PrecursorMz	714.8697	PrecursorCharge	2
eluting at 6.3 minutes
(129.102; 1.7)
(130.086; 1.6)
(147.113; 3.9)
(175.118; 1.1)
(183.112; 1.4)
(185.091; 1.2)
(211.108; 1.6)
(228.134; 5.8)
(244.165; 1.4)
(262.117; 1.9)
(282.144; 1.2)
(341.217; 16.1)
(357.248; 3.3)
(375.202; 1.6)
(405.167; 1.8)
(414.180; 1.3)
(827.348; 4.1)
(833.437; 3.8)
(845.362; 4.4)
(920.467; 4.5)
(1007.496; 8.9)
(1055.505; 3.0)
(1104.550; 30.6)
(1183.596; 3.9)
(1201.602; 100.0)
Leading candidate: INPPSSGGTSSSPIK
Chance of being right: 99%
Modifications: none
Elemental formula: C60H101N17O23
Error: -0.5 ppm
Backbone bonds with an ion: 7 of 14
Precursor neutral mass: 1427.725 Da
Order taken from the database: I1-N2, G7-S12, P13-I14
Fragment assignments:
y1-18 129.102
y1-17 130.086
y1 147.113
internal PS 185.091
b2-17 211.108
b2 228.134
internal PPS 282.144
y3 357.248
y9 833.437
y10 920.467
y11 1007.496
y12 1104.550
y13-18 1183.596
y13 1201.602

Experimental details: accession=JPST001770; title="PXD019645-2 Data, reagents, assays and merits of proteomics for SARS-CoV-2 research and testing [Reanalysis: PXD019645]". Proteins were cut into peptides with trypsin. Instrument used: Orbitrap Fusion Lumos.